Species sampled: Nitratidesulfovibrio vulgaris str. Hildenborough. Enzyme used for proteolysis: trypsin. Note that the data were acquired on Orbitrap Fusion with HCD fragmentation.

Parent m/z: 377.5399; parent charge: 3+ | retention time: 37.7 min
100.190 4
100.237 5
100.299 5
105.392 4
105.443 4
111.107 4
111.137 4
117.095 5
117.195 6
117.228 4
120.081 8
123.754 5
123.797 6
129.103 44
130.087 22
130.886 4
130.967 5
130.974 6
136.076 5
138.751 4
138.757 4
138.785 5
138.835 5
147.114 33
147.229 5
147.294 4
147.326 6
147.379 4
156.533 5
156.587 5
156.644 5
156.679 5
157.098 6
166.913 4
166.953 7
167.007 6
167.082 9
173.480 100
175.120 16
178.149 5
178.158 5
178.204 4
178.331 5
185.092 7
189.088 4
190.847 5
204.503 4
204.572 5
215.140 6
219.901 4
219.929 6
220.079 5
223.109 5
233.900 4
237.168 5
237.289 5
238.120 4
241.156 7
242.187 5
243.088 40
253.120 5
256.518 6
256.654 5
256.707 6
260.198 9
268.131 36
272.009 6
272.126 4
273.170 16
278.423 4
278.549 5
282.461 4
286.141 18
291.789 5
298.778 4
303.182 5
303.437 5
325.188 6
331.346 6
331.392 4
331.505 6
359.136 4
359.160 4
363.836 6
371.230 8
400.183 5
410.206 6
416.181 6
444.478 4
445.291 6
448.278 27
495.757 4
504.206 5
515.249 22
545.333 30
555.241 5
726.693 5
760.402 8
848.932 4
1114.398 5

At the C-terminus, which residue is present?
Lysine (K)

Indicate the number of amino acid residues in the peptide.
11 residues long.

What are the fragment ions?
129.103  y_1-H2O
130.087  y_1-NH3
147.114  y_1
242.187  y_2-H2O
260.198  y_2
273.170  y_5²⁺
325.188  b_3-H2O
448.278  y_4
515.249  b_5
545.333  y_5

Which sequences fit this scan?
DKVDGAPSTLK
Match confidence: 99%
Also possible: none found

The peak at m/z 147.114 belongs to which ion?
The ion observed at m/z 147.114 is y_1. It represents the last residue (K), charge 1+.

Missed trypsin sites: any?
Cleavage did not occur after K2; the total is 1.

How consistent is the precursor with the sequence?
The calculated m/z equals 377.5399; accordingly, the error equals 0.0 ppm.